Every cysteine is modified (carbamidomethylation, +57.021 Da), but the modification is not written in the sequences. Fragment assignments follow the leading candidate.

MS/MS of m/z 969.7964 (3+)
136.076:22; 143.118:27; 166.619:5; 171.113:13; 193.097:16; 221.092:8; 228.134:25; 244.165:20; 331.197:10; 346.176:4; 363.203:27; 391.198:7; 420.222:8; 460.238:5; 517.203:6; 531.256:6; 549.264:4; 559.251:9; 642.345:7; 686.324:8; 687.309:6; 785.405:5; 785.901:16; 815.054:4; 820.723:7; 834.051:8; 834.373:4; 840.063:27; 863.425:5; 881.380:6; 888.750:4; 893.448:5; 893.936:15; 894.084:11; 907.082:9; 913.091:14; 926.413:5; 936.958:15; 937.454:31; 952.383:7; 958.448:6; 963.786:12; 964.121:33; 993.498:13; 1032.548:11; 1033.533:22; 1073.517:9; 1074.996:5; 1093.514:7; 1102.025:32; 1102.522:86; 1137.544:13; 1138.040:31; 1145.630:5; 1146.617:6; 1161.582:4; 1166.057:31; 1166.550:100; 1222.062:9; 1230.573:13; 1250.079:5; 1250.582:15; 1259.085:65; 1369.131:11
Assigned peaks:
ion	m/z
y2	244.165
y3	331.197
y4	460.238
y7	863.425
y9	1033.533
y10	1146.617
y11(2+)	642.345
y14(2+)	785.901
y16(2+)	893.936
y17(2+)	937.454
y20(2+)	1102.522
y21(2+)	1138.040
y22(2+)	1166.550
y23(2+)	1230.573
y24(2+)	1259.085
y25(3+)	894.084
y26(2+)	1369.131
y26(3+)	913.091
b2	171.113
b3	228.134
b4	391.198
b18(2+)	881.380
y20-H2O(2+)	1093.514
y23-NH3(2+)	1222.062
y24-H2O(2+)	1250.079
y24-NH3(2+)	1250.582
b6-NH3	559.251
b8-H2O	686.324
b8-NH3	687.309
a2	143.118
a4	363.203
precursor-H2O(3+)	963.786
precursor-NH3(3+)	964.121
GY-CO internal	193.097
GY internal	221.092
Imm-Y	136.076
Leading candidate: GIGYGQGAGCLSTDTGEHLGLQFQQ(deam)SPK
Probability: 85%
Runners-up: GIGYGQGAGCLSTDTGEHLGLQ(deam)FQQSPK (5%); GIGYGQGAGCLSTDTGEHLGLQFQ(deam)QSPK (5%)
Mods: deamidation on Q25
Molecular formula: C124H191N35O44S
Explained intensity: 73%
Protein's organism: Homo sapiens

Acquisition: Sample from Homo sapiens. Peptides were generated by digestion with trypsin. The fragments were produced by HCD.